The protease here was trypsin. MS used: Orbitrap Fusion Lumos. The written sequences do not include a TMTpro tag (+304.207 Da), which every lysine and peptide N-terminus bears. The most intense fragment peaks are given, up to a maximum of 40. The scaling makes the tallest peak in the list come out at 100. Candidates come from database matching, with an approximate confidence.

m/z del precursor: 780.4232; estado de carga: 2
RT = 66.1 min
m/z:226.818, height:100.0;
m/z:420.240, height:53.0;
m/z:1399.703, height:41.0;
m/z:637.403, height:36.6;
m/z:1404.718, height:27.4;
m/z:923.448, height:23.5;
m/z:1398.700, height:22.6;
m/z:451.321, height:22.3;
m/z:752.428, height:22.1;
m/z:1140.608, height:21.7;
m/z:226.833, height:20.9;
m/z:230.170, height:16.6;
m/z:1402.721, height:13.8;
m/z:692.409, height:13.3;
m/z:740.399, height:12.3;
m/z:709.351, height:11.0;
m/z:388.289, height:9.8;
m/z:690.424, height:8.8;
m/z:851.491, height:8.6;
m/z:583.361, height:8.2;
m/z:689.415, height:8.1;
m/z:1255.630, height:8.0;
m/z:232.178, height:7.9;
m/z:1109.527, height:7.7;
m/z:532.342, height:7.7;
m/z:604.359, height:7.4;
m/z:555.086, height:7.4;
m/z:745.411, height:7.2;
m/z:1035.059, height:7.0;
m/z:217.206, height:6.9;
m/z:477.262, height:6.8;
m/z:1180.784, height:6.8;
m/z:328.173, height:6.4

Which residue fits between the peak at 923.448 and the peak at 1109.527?
The spacing comes out at 186.079. That corresponds to tryptophan (W), residue mass 186.079.

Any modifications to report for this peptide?
Yes, it carries deamidation on N1.

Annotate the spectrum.
b1 (420.240), y1 (451.321), b2 (477.262), y2 (637.403), b4 (709.351), y3 (752.428), y4 (851.491), b6 (923.448), b7 (1109.527), y7 (1140.608)

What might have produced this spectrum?
N[Deamidated]GMTVDWK (99%)

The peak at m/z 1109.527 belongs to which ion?
The ion b7 gives the peak at m/z 1109.527; it corresponds to the first 7 residues (NGMTVDW), charge 1+.

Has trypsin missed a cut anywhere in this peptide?
None present.

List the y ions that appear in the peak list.
y1, y2, y3, y4 and y7.

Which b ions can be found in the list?
b1, b2, b4, b6 and b7.